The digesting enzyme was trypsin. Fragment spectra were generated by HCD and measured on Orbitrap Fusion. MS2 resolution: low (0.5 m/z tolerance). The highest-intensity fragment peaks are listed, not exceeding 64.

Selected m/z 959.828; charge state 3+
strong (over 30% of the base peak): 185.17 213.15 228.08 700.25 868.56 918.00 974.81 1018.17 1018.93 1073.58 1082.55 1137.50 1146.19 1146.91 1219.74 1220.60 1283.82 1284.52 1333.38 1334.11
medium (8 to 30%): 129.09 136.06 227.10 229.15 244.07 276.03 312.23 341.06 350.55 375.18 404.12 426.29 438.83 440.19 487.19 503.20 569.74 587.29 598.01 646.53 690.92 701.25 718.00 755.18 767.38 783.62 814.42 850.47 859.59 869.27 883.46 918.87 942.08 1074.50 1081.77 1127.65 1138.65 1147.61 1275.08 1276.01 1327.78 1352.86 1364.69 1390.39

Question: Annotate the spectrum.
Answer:
a2	185.17
b2	213.15
b3	312.23
y6++	350.55
b4	440.19
b5	587.29
y11++	598.01
y12++	690.92
y6	700.25
y6 isotope	701.25
y13++	755.18
y15-H2O++	859.59
y15++	868.56
y16++	918.00
y17++	974.81
y18++	1018.17
y10	1137.50
y10 isotope	1138.65
y20++	1146.19
y21++	1219.74
y22++	1283.82
y23++	1333.38

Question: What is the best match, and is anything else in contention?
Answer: VIVQFQQSLVPEEWGPPQDGQSRPR (0.99)